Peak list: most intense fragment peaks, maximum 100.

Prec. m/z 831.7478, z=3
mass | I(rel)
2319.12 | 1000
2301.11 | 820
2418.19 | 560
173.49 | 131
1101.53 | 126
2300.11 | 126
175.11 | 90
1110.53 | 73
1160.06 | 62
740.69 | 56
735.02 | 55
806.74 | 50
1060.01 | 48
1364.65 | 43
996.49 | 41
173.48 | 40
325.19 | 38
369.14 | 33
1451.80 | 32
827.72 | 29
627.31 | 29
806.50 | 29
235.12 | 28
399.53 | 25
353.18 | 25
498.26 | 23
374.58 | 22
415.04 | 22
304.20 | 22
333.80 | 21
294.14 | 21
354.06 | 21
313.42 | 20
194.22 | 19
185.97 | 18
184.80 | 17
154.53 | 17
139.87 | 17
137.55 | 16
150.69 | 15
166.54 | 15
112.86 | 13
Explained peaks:
- y2, 175.11
- b12, 1364.65
- b18(2+), 1060.01
- b19(2+), 1110.53
- b20, 2319.12
- b20(2+), 1160.06
- b21, 2418.19
- b19-H2O(2+), 1101.53
- b20-H2O, 2301.11
- internal-PH, 235.12
Proposed sequence: SSQPHQVEQTELQQEQLQTVVG [tentative]
Observed mass: 2492.222 Da

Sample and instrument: Organism(s): Homo sapiens. Experimental condition: run type: fraction series; strain: SK-N-MC expressing HLA-A*02:01; material: cells; health: Ewing sarcoma; treatment: untreated; extract: HLA class I peptides (bb7.2 immunoprecipitation); fraction: 8. Digestion enzyme: none used. MS used: Orbitrap Fusion.